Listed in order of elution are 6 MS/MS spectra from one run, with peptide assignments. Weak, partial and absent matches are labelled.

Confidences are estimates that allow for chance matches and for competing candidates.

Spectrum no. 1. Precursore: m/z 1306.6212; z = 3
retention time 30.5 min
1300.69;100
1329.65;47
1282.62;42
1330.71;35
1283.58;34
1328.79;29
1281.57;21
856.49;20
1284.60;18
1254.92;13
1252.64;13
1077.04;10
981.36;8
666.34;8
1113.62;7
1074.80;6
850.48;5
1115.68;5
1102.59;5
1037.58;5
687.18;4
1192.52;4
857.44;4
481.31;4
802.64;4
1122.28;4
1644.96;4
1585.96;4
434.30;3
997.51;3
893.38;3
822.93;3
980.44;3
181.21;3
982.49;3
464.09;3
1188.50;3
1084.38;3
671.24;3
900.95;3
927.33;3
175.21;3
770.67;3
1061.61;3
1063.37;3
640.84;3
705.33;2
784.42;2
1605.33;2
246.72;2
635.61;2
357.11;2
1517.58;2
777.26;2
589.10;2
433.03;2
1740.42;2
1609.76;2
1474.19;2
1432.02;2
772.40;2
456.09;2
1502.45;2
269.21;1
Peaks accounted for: none made
Candidate: no confident match

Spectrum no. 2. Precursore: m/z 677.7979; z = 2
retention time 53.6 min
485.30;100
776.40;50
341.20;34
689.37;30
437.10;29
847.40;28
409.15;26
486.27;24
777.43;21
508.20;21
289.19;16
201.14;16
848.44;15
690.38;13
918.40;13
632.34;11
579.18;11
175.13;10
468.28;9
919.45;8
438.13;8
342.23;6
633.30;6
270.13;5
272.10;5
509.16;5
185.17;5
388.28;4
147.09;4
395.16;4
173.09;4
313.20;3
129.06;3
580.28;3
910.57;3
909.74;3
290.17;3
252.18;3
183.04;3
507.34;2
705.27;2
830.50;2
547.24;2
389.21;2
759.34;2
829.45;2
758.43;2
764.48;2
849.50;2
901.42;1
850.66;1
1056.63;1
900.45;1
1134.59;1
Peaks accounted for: none made
Candidate: unknown

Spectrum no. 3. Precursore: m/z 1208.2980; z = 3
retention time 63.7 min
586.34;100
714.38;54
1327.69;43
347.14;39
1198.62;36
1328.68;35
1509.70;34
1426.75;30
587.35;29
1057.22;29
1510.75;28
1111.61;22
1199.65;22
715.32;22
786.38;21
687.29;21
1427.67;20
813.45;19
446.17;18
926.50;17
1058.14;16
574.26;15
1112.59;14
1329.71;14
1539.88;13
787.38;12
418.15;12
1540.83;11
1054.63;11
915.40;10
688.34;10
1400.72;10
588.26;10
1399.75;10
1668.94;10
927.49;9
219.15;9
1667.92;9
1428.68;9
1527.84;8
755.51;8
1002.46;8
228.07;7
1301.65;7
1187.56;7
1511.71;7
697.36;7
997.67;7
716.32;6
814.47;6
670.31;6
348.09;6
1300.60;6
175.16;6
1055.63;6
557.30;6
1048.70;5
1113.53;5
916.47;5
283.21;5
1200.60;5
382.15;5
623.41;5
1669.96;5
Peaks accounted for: none made
Candidate: no peptide assigned

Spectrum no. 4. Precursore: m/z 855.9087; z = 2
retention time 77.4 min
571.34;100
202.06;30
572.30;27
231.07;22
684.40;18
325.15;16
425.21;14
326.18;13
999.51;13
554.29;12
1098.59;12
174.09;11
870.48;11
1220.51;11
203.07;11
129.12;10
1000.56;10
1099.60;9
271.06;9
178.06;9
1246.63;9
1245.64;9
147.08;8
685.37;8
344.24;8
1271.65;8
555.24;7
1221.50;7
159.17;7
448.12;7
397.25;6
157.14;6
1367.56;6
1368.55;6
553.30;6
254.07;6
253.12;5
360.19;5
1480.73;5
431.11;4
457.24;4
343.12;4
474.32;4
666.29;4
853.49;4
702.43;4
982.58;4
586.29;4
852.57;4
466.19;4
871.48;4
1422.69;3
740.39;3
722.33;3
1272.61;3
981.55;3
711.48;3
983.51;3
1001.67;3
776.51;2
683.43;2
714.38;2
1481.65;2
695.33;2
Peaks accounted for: none made
Candidate: unassigned

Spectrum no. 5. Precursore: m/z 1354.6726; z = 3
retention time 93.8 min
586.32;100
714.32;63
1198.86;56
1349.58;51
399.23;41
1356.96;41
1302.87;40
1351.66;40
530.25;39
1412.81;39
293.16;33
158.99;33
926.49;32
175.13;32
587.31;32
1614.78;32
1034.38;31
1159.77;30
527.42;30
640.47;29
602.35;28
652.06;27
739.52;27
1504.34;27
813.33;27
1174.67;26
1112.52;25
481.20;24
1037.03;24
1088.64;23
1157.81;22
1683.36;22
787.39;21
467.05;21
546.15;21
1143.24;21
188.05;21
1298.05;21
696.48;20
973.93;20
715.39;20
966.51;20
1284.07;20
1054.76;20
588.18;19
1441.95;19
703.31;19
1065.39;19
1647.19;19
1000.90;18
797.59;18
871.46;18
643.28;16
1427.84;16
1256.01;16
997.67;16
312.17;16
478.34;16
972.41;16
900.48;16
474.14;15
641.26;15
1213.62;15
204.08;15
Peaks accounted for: none made
Candidate: unassigned

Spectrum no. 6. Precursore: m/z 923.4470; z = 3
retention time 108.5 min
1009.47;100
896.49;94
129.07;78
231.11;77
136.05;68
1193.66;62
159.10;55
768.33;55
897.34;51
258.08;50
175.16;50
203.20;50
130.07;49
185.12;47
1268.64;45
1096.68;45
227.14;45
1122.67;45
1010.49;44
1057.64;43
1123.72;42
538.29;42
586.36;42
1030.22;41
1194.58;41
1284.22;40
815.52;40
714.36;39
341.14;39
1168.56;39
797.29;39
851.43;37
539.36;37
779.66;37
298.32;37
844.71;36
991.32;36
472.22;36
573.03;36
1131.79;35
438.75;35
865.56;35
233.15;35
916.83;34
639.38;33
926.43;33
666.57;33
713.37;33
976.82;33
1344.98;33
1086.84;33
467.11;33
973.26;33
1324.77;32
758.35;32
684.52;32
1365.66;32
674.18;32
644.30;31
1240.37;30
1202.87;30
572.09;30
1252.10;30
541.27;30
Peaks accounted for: none made
Candidate: unknown

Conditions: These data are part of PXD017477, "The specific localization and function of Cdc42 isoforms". Organism of origin: Homo sapiens. The study asks whether the two splice isoforms of CDC42, the ubiquitous (CDC42u) and the brain isoform (CDC42b), bind different partners. GFP-tagged constitutively active forms of each isoform, and a GFP-only control, were expressed in HEK cells and pulled down with GFP-Trap beads. Co-precipitated proteins were identified by LC-MS/MS with 4 replicates per condition. Sample details: strain: HEK; material: cell lysate; extract: GFP-Trap immunoprecipitation, on-bead trypsin/LysC digest; time: 2 days after transfection. Protease used: trypsin. Tandem mass spectra were obtained on Orbitrap Fusion by means of HCD fragmentation. Fragment m/z values are accurate only to about 0.5.